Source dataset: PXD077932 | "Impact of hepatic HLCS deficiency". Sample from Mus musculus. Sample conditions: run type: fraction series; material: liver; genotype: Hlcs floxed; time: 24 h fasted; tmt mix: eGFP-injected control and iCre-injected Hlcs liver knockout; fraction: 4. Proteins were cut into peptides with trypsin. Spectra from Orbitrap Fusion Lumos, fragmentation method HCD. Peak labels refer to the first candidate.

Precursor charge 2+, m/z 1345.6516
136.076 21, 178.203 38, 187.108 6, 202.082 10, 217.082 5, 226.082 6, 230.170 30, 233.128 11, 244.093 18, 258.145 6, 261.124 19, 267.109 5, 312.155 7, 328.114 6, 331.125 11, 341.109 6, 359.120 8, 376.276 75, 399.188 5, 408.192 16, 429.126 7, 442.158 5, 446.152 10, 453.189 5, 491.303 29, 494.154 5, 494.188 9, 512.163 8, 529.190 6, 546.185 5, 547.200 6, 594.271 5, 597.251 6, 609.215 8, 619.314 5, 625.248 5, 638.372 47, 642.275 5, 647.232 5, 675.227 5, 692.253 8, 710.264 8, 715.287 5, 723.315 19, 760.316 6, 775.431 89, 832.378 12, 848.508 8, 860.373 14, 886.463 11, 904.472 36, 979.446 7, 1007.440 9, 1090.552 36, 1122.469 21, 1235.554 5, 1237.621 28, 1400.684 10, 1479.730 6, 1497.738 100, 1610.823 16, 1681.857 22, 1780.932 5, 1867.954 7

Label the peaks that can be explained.
376.276 y1, 491.303 y2, 638.372 y3, 775.431 y4, 904.472 y5, 1090.552 y6, 1237.621 y7, 1400.684 y8, 1497.738 y9, 1610.823 y10, 1681.857 y11, 1780.932 y12, 1867.954 y13, 494.188 b4, 609.215 b5, 710.264 b6, 886.463 y5-H2O, 1479.730 y9-H2O, 692.253 b6-H2O, 187.108 int(SV), 202.082 int(SN), 217.082 int(DT), 226.082 int(NE-H2O), 233.128 int(PY-CO), 244.093 int(NE), 258.145 int(SVA), 261.124 int(PY), 267.109 int(EH), 331.125 int(SNE), 341.109 int(NED-H2O), 359.120 int(NED), 408.192 int(PYF), 446.152 int(SNED), 453.189 int(WEH), 594.271 int(PYFW), 723.315 int(PYFWE), 860.373 int(PYFWEH), 136.076 immonium Y, 230.170 intact tag

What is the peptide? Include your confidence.
YSNEDTLSVALPYFWEHFDK(+229.16) (confidence 99%)

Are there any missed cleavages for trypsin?
None present.

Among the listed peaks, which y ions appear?
y1, y2, y3, y4, y5, y6, y7, y8, y9, y10, y11, y12 and y13.

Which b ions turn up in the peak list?
b4, b5 and b6.

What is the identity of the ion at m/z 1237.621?
m/z 1237.621, ion y7, the last 7 residues (FWEHFDK), charge 1+.